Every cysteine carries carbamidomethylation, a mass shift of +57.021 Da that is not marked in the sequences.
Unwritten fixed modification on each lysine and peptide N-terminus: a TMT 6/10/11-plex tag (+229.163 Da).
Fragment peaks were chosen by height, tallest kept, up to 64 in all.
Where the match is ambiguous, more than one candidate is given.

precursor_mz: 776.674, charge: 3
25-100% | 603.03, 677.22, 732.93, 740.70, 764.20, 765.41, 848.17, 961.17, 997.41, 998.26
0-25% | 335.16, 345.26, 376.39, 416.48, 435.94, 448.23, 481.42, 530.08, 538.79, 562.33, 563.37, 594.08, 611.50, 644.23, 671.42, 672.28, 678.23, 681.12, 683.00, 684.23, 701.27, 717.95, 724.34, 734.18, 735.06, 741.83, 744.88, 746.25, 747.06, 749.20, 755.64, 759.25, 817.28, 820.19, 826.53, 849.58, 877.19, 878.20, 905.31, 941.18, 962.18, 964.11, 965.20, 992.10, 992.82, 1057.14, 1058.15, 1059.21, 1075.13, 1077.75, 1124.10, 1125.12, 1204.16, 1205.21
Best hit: EDCVDINECSLSDNLCR [near certain, 99%]
Modifications: only the fixed ones
Calculated mass: 2327.0031 Da
Matched intensity: 51%
Backbone bonds with an ion: 11 of 16
Organism: Homo sapiens
Fragment ions:
335.16,y2
448.23,y3
562.33,y4 or y9^2
603.03,b8^2
677.22,y5
678.23,y5 13C
683.00,b9^2
684.23,y11^2
740.70,y12^2
764.20,y6
817.28,b12-18^2
826.53,b12^2
848.17,b5
877.19,y7
878.20,y7 13C
941.18,b14^2
961.17,b6
962.18,b6 13C
964.11,y8
965.20,y8 13C
997.41,b15^2
1075.13,b7
1077.75,b16^2

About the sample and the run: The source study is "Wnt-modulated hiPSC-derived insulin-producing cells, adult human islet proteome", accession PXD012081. This sample is of Homo sapiens origin. The protein sample was treated with trypsin for digestion. The peptide ions were fragmented by CID; the mass spectrometer was Orbitrap Fusion. Fragment masses are of low resolution, good to about 0.5 m/z.